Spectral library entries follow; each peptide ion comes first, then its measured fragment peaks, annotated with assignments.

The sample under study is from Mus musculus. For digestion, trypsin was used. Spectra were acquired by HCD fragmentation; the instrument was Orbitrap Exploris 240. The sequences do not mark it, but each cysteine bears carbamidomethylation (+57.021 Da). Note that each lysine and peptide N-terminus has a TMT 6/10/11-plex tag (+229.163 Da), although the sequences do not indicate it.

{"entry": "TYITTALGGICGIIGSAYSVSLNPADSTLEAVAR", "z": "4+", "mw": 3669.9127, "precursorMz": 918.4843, "mz": [110.071,120.081,136.076,143.118,155.070,159.092,173.128,175.119,187.107,201.123,218.059,230.170,246.156,331.143,376.276,387.223,396.227,416.261,431.746,433.297,497.294,525.806,528.333,554.314,565.296,571.794,596.396,607.365,658.391,691.398,706.401,708.413,759.440,791.445,806.403,808.466,809.456,846.470,851.467,880.498,891.495,932.025,946.026,961.500,963.078,993.578,1006.584,1017.674,1032.531,1050.607,1051.606,1107.622,1111.301,1114.895,1129.583,1160.128,1207.182,1220.708,1221.003,1243.631,1288.590,1443.747,1568.796,3274.719], "intensity": [3787,5366,3989,1185,1323,1853,1865,2305,1399,1469,1294,5718,1686,2544,3606,2561,1816,1770,2397,1295,1331,1932,1235,1810,1567,1204,1310,2053,1260,3083,1583,2393,1256,2271,2957,1501,2097,4258,1208,6650,2498,1354,1713,2600,1212,4971,1494,1328,1204,1276,1866,5742,1231,1267,10000,1257,1465,2081,1247,3013,1267,3596,1188,1246], "annotation": ["","","Imm-Y","","","","internal-SL-CO","y(1)","internal-SV","internal-SL","internal-CG","intact tag","y(2)","internal-GIC","","internal-ITTA","","y(4)","","","","","","","y(11)++","","","b(3)","y(6)","","","b(4)","y(7)","b(5)-H2O","","","b(5)","y(8)","","b(6)","","","","y(9)","","b(7)","","","y(10)","b(8)","","b(9)","","","y(11)","","","b(10)","","y(12)","","y(14)","",""]}
Match probability: 0.99

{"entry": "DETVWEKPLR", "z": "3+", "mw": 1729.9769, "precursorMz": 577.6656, "mz": [110.071,116.071,120.081,136.076,158.092,159.091,175.119,183.149,211.144,213.087,230.170,233.165,261.159,262.151,301.207,345.197,354.213,368.210,368.229,370.208,371.240,371.760,376.275,385.255,414.291,474.239,476.306,487.307,505.318,506.319,527.329,529.323,545.334,549.359,575.287,629.379,642.356,646.360,659.872,673.870,674.356,693.899,725.486,739.409,751.412,778.420,778.930,779.923,786.930,787.431,796.430,860.436,871.553,892.478,893.481,895.499,989.477,995.478,996.575,1006.504,1057.634,1414.728,1416.734,1420.753], "intensity": [3506,762,9092,1745,815,4590,8069,906,734,861,10000,8306,4807,834,970,1877,1800,1895,1559,1833,2363,2652,3747,1812,2258,1713,1152,1053,779,927,5952,1004,2193,1758,3349,1135,1948,951,1580,4356,3764,2307,777,3384,1423,1053,1438,931,3703,7087,9993,1557,871,776,800,6220,1734,760,1010,803,1475,803,790,1223], "annotation": ["","","","","y(1)-NH3","Imm-W","y(1)","","","","intact tag","","","","","b(1)","","","y(3)-NH3","","","y(4)++","","y(3)","","b(2)","","","","","","y(6)++","","","b(3)","y(8)++","","a(4)","","b(7)++","b(4)","y(9)++","y(4)-NH3","","","","","","","","","b(5)","y(5)","","","","b(6)","","","","y(6)","","",""]}
Match probability: 0.99

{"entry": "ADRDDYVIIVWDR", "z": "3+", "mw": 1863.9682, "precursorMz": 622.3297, "mz": [110.071,112.087,116.070,120.081,136.075,158.092,159.091,175.119,185.165,230.169,260.139,273.119,286.671,295.676,308.192,343.751,344.184,352.697,365.705,376.223,376.275,401.698,415.796,416.234,434.823,442.172,448.820,459.198,472.818,476.224,483.229,517.997,518.766,527.862,532.763,537.335,541.859,575.291,575.809,589.306,593.383,631.850,645.847,668.929,688.377,689.909,695.381,725.378,785.362,801.461,802.389,845.925,853.928,854.428,855.932,900.530,948.424,1036.525,1047.495,1063.593,1064.517,1085.623,1088.628,1177.605], "intensity": [839,477,589,928,3069,684,2891,6157,543,2668,485,533,509,657,722,564,1898,422,2456,490,1462,10000,471,854,675,543,1465,1013,1039,1102,1897,792,1246,803,3279,645,2009,2155,659,3818,569,443,2529,461,2781,427,609,517,2566,2844,610,420,622,1273,1532,1199,1385,420,749,3198,834,1371,625,1063], "annotation": ["","Imm-R-NH3","","","Imm-Y","y(1)-NH3","Imm-W","y(1)","","intact tag","","y(2)-NH3","b(3)++","","","","b(4)++","","","internal-YVI","","b(5)++","","b(2)","","","","y(3)-NH3","","y(3)","b(6)++","","","","b(7)++","","","y(4)","","b(8)++","","","b(9)++","","y(5)","","b(10)++","y(11)++","b(5)-NH3","y(6)","b(5)","","","","","y(7)","b(6)-NH3","a(7)","b(7)-NH3","y(8)","b(7)","","","b(8)"]}
Match probability: 0.99